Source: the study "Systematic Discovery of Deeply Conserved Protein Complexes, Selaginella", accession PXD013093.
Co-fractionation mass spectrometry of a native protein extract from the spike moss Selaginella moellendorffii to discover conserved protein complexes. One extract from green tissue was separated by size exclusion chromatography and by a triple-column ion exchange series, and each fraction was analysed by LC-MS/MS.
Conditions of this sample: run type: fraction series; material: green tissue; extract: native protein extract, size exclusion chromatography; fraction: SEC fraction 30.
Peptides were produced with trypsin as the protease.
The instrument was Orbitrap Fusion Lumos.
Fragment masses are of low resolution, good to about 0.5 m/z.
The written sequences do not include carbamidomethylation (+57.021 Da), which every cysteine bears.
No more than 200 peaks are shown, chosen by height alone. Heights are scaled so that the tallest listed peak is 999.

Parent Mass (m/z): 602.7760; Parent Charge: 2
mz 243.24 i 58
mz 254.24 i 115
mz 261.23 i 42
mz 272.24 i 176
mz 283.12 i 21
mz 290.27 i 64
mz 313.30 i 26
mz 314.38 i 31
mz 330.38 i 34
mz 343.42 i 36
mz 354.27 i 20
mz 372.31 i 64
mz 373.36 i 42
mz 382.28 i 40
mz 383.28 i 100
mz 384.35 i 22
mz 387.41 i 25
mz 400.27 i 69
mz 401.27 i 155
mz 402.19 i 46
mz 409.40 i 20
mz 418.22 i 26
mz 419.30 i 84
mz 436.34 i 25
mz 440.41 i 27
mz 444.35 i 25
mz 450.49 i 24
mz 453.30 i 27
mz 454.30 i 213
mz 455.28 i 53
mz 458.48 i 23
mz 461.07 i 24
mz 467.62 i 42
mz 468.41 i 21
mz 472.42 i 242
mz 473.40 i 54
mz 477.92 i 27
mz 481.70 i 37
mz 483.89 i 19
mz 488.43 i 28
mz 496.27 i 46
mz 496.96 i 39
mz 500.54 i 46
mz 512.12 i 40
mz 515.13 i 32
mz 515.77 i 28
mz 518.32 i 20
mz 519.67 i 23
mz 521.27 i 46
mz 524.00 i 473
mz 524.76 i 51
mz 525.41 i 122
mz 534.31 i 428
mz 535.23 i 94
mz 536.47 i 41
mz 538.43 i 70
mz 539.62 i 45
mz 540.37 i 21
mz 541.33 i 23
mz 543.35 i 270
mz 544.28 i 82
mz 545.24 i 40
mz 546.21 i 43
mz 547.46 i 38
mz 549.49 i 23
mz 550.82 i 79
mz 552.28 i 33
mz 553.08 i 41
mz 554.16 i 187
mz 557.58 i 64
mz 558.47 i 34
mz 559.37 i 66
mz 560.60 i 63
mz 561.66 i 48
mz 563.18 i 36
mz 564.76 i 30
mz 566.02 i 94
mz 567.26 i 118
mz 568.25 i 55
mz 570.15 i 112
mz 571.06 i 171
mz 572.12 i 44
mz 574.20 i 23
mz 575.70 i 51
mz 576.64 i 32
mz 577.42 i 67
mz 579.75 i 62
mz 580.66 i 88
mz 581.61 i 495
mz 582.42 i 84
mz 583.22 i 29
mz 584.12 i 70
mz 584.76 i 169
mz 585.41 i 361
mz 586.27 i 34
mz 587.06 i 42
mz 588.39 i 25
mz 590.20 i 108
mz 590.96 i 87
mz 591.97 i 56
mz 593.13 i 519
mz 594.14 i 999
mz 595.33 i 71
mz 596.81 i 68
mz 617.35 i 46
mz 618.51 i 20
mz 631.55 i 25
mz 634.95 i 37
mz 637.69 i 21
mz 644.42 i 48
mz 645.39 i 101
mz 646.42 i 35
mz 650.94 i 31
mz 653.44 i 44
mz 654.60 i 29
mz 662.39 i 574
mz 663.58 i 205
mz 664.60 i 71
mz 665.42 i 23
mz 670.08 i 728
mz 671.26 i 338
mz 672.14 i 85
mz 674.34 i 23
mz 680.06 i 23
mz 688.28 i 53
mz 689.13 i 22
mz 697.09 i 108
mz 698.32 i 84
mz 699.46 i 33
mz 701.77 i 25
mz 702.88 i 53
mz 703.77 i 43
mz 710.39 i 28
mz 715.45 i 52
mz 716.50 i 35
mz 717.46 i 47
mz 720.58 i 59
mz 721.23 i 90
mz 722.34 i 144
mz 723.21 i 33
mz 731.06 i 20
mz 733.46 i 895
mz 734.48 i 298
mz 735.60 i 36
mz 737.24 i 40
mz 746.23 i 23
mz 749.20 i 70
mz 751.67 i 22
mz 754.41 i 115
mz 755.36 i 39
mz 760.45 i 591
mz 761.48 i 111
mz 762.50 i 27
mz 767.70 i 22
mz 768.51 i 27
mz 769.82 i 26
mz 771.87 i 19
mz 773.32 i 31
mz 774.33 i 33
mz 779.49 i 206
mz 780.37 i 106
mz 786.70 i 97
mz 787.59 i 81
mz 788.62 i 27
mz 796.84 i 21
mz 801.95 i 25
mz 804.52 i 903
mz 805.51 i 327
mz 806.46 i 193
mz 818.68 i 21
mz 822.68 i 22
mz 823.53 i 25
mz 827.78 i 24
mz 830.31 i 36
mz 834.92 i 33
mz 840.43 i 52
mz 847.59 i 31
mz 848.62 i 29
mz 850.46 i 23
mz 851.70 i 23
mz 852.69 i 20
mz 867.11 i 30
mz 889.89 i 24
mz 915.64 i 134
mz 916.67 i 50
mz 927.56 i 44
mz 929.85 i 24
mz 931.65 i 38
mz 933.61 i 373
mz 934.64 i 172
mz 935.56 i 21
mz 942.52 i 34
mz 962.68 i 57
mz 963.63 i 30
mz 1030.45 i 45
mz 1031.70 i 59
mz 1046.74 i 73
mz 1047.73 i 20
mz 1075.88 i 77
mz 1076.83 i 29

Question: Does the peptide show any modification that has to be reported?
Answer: No, nothing to report.

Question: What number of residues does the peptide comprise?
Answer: It contains 11 residues.

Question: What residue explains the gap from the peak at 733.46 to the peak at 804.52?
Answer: The spacing comes out at 71.06. That corresponds to alanine (A), residue mass 71.04.

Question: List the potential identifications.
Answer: ASLEAAQDEDR (0.99)

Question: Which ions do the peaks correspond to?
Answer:
b3-H2O 254.24
b3 272.24
y2 290.27
b4-H2O 383.28
b4-H2O M+1 384.35
b4 401.27
y3 419.30
b5-H2O 454.30
b5-H2O M+1 455.28
b5 472.42
b5 M+1 473.40
y9^2+ 524.00
b6-H2O 525.41
y4 534.31
y4 M+1 535.23
b6 543.35
b6 M+1 544.28
precursor-H2O^2+ 594.14
y5-NH3 645.39
y5-NH3 M+1 646.42
b7-H2O 653.44
y5 662.39
y5 M+1 663.58
y6-H2O 715.45
y6 733.46
y6 M+1 734.48
y7 804.52
y7 M+1 805.51
b9 915.64
b9 M+1 916.67
y8 933.61
y8 M+1 934.64

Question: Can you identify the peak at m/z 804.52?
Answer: The signal at m/z 804.52 corresponds to y7, namely the last 7 residues (AAQDEDR), charge 1+.

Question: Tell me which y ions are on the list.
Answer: y2, y3, y4, y5, y6, y7, y8 and y9.

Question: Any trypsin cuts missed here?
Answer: Zero missed sites.